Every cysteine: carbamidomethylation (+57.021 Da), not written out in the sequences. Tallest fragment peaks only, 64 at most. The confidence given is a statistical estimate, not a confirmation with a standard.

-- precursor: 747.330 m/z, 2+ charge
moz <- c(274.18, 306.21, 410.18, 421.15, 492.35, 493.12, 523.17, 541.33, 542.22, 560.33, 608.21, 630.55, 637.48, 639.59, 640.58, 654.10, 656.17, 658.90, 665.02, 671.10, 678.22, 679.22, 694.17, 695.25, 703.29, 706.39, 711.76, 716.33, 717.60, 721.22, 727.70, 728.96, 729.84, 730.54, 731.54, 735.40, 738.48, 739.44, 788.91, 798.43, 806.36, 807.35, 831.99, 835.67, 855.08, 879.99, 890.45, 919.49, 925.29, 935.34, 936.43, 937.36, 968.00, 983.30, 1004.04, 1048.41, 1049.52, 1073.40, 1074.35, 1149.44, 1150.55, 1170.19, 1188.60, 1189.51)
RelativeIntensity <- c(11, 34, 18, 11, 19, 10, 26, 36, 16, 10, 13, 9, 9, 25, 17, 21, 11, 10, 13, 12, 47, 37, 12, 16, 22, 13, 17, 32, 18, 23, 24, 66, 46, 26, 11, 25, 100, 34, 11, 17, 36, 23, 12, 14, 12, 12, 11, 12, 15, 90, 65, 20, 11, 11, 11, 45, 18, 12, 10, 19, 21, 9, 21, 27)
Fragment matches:
306.21,y(2) +MR
421.15,y(3) +D
492.35,y(4) +A
678.22,y(6) +GE
806.36,y(7) +Q
935.34,y(8) +E
1048.41,y(9) +I
1149.44,y(10) +T
274.18,b(3) +SEG
1073.40,b(11)
1188.60,b(12) +D
541.33,b(6)-H2O
798.43,b(8)-H2O
738.48,parent-H2O^2
542.22,b(6)-H2O isotope
807.35,y(7) isotope
936.43,y(8) isotope
1049.52,y(9) isotope
1074.35,b(11) isotope
First choice: SEGATIEQGEADMR [confident, 99%]
PTMs: none | Calculated mass: 1492.6464 Da | Intensity explained: 43% | Protein: C-terminal processing peptidase (KP509_28G040700, A0A8T2RBF8) | Protein positions: 275-288 | Taxon: Ceratopteris richardii | Precursor neutral mass: 1492.645 Da | Order not fixed by the main ion series: S1-G3, G9-E10, M13-R14

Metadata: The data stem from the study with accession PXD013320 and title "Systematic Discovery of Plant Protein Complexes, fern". The biological material was derived from Ceratopteris richardii. Sample conditions: run type: fraction series; material: frond extract; extract: native extract, size exclusion chromatography. Enzyme used for proteolysis: trypsin. Run on Orbitrap Fusion. Low-resolution MS/MS; allow 0.5 m/z on fragment masses.